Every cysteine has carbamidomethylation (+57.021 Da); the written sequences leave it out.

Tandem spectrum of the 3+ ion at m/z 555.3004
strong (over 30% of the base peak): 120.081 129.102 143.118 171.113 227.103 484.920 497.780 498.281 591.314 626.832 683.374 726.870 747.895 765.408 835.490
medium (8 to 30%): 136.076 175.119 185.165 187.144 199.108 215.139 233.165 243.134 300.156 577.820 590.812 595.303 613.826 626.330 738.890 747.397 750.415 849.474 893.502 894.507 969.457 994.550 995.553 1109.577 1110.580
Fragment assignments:
- 175.119: y1
- 595.303: y4
- 765.408: y6
- 893.502: y7
- 994.550: y8
- 497.780: y8(2+)
- 1109.577: y9
- 590.812: y10(2+)
- 626.330: y11(2+)
- 747.397: y13(2+)
- 171.113: b2
- 300.156: b3
- 143.118: a2
- 215.139: int EL-CO
- 243.134: int EL
- 120.081: immonium F
Best candidate: AVELAAN(+0.98)TKGICFIR
Match confidence: 99%
PTMs: deamidation on N7; Calculated monoisotopic mass: 1662.8763 Da; Precursor mass error: +1.8 ppm; Intensity explained: 42%; Bonds covered: 10 of 14; Protein: Transketolase (TKT, P29401); Species: Homo sapiens

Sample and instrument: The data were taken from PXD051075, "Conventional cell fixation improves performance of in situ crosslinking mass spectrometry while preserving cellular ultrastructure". The study's record names Escherichia coli and Homo sapiens. Sample conditions: strain: A549; material: cells; treatment: no fixation; dose: 1 mM labeling reagent; time: 30 min labeling; medium: Ham's F-12K with 10% FBS. Digestion was done with trypsin. Instrument: Orbitrap Eclipse (fragmentation by HCD).